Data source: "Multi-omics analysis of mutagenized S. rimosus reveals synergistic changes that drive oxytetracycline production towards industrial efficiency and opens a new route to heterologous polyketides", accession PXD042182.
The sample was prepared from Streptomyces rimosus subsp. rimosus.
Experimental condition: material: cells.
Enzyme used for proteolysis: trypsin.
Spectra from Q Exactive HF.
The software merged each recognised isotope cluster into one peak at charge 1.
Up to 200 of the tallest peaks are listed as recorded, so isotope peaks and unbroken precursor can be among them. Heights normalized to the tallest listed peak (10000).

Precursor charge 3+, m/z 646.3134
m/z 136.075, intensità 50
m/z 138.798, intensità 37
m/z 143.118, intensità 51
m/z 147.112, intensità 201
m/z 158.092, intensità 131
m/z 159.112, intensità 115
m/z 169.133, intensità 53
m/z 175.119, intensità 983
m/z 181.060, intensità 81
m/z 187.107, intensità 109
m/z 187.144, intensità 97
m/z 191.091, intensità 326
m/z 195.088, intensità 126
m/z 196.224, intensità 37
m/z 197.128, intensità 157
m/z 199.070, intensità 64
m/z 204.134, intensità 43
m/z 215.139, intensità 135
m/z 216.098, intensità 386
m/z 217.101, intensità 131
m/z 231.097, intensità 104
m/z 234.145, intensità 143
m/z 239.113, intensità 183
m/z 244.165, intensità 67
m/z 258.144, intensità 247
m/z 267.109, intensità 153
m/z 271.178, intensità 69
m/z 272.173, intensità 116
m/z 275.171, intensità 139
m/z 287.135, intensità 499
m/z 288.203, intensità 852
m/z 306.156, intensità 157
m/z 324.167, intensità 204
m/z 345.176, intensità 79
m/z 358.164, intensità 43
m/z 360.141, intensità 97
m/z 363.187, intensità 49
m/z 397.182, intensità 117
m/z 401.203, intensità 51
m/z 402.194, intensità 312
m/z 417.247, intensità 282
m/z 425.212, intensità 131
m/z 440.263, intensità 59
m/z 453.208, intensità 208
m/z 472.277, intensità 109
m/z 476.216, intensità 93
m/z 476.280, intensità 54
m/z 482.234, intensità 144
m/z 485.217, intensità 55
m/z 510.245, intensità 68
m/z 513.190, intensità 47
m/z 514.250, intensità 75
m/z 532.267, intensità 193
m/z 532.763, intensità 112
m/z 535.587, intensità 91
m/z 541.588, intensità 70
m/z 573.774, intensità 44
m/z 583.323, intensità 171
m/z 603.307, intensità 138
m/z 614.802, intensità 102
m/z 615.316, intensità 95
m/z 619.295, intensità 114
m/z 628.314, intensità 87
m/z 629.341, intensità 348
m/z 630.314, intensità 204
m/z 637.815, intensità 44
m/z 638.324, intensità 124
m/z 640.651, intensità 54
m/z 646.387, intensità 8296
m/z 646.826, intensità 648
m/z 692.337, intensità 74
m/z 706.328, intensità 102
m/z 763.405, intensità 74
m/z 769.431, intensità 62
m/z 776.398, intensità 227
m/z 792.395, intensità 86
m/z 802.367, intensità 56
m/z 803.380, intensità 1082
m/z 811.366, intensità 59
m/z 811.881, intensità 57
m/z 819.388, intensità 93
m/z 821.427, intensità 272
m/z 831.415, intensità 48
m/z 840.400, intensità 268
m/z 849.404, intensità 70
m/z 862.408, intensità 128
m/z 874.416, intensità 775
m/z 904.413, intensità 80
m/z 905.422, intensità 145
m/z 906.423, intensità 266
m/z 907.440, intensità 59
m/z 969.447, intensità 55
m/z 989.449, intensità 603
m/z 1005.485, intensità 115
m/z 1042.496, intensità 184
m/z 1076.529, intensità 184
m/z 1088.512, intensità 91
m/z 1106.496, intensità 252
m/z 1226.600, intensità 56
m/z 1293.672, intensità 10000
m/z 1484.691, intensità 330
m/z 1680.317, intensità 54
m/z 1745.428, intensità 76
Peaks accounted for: 175.12 = y1 +R; 482.23 = y4 +YGS; 619.30 = y5 +H; 706.33 = y6 +S; 803.38 = y7 +P; 402.19 = y7++; 874.42 = y8 +A; 989.45 = y9 +D; 1088.51 = y10 +V; 1484.69 = y14; 215.14 = b2 +LT; 425.21 = b8++; 532.27 = b10++ +VD; 158.09 = y1-NH3; 802.37 = y15-H2O++; 197.13 = b2-H2O; 831.42 = b8-H2O; 187.14 = a2; 397.18 = int(THTG); 453.21 = int(THVD); 485.22 = int(PSHY); 136.08 = imm Y
Best match: LTTHTGTHVDAPSHYGSR
Confidence: confident, 99%
Other possibilities: -
Modifications: none; Calculated monoisotopic mass: 1935.9187 Da; Cleavages seen: 10 of 17; Protein match: Kynurenine formamidase (kynB, A0ABY3YT93); Position in protein: 64-81; Protein's organism: Streptomyces rimosus; Order not fixed by the main ion series: L1-T2, T3-H4, T5-H8, Y15-S17